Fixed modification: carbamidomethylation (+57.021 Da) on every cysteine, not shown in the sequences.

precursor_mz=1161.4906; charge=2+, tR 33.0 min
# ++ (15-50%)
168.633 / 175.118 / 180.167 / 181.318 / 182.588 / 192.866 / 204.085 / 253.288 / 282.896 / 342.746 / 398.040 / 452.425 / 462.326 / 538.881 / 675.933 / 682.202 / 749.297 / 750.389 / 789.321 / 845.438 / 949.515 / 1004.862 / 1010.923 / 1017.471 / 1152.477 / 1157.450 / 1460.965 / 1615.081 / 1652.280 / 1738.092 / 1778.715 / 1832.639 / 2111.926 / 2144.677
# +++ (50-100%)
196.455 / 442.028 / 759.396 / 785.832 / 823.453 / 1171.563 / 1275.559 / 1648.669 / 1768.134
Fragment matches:
175.118 y_1
759.396 y_7
1017.471 y_9
1275.559 y_11
1648.669 y_14
1010.923 y_17++
789.321 b_7
1152.477 prec-H2O++
Ranked matches:
- SVDDKEDEEEEEEGPVTETR [fairly confident, 90%]
Modified residues: none
Molecular formula: C92H144N24O46
Calculated monoisotopic mass: 2320.9667 Da
Mass error: -0.0 ppm
Cleavages seen: 7 of 19
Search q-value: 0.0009
Protein match: Trichohyalin-like (LOC115580185, A0A671TIU8)
Order not shown by the fragments: S1-D3, D4-E6, G14-T19

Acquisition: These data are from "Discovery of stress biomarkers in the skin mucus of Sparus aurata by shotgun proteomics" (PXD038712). Organism: Sparus aurata. Experimental condition: material: skin mucus; treatment: hypoxia. The protease used was trypsin. The peptides were measured on Q Exactive.